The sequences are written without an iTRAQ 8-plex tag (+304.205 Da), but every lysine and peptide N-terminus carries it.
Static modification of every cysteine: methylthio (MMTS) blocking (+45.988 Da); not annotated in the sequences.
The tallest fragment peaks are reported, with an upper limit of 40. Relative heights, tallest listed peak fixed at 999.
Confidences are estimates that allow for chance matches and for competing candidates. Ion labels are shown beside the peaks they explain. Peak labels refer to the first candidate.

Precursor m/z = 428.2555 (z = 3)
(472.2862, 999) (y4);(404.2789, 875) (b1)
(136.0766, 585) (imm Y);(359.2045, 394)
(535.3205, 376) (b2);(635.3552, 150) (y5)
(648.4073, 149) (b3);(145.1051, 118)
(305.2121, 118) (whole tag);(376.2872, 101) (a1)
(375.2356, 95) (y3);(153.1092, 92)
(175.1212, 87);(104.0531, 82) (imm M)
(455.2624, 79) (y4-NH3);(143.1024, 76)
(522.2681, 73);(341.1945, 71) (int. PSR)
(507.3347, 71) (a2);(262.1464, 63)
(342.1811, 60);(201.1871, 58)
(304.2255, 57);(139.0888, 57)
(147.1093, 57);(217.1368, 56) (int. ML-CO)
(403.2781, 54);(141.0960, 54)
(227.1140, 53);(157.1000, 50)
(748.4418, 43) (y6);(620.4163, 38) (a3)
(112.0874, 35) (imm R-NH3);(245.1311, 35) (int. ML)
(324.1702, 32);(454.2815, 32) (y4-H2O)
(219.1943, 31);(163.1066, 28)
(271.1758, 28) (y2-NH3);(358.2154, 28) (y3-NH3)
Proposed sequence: VMLYPSRI (very high)
Molecular formula: C52[13C]7H99N14[15N]O14S
Explained intensity: 73%
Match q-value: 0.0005
Residues the ladder does not order: S6-I8

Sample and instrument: Organism of origin: Homo sapiens. Conditions of this sample: strain: Calu-3; material: cells. Digestion protease: trypsin. Acquisition instrument: TripleTOF 5600.